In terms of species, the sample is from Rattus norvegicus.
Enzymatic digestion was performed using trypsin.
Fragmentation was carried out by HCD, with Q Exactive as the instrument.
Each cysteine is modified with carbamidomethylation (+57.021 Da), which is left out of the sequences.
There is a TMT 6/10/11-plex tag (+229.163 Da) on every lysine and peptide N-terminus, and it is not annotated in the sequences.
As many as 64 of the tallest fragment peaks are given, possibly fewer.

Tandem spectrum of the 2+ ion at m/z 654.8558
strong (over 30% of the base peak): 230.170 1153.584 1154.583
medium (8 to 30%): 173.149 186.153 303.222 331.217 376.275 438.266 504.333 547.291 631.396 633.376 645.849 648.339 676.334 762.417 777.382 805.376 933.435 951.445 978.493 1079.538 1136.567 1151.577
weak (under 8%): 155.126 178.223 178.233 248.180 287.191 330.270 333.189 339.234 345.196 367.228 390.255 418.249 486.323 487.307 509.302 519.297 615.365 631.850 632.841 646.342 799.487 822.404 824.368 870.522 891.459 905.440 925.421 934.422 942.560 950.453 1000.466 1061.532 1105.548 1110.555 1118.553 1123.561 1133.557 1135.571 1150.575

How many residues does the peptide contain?
Residue count: 7.

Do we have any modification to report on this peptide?
No, nothing to report.

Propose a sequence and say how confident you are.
{"TSEEEQK": "secure, 99%"}

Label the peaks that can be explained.
230.170  whole tag
303.222  a1
331.217  b1
376.275  y1
390.255  a2
418.249  b2
486.323  y2-H2O
487.307  y2-NH3
504.333  y2
519.297  a3
547.291  b3
615.365  y3-H2O
633.376  y3
645.849  p-H2O²⁺
646.342  p-NH3²⁺
648.339  a4
676.334  b4
762.417  y4
777.382  a5
805.376  b5
891.459  y5
905.440  a6
933.435  b6
978.493  y6